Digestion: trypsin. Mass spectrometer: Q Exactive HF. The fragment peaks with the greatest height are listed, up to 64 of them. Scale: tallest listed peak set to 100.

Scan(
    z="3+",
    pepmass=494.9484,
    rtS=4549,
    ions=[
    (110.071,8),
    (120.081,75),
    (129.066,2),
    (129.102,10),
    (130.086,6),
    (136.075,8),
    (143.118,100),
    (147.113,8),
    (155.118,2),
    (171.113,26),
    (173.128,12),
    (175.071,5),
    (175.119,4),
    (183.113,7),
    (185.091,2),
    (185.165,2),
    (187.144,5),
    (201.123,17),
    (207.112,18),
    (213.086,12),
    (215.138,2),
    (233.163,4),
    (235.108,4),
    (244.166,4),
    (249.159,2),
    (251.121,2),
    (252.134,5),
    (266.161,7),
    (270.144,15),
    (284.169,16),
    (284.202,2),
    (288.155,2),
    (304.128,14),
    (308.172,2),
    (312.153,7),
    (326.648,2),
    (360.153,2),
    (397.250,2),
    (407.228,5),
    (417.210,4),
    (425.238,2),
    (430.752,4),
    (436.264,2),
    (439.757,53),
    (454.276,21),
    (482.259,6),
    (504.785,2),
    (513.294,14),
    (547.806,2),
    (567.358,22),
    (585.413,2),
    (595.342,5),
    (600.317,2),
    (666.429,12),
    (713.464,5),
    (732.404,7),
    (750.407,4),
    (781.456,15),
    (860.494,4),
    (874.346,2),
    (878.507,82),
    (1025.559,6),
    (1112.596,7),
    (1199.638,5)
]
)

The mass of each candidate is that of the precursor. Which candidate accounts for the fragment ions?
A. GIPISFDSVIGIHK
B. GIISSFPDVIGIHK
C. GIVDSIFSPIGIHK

B, that is, GIISSFPDVIGIHK. Matched b and y ion counts: 7 for A, 16 for B and 7 for C.

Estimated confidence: 0.99
Fragment ions: 143.118 a2, 878.507 y8, 120.081 imm F, 439.757 y8 2+, 171.113 b2, 567.358 y5, 454.276 y4, 207.112 int(SF-CO), 201.123 int(IS), 284.169 y2, 270.144 int(ISS-H2O), 781.456 y7, 513.294 y9 2+, 173.128 int(IS-CO), 666.429 y6, 213.086 int(PD), 129.102 y1-H2O, 147.113 y1, 110.071 imm H, 312.153 int(PDV), 266.161 y2-H2O, 183.113 int(IS-H2O), 1112.596 y10, 482.259 int(PDVIG), 1025.559 y9, 130.086 y1-NH3, 1199.638 y11, 595.342 int(PDVIGI), 175.071 int(SS), 860.494 y8-H2O, 235.108 int(SF), 430.752 y8-H2O 2+, 600.317 y11 2+, 185.091 int(PD-CO), 397.250 y3, 288.155 int(ISS), 425.238 int(PDVI), 360.153 int(FPD), 308.172 int(GIH), 284.202 b3, 504.785 y9-NH3 2+, 436.264 y4-H2O, 547.806 y10-H2O 2+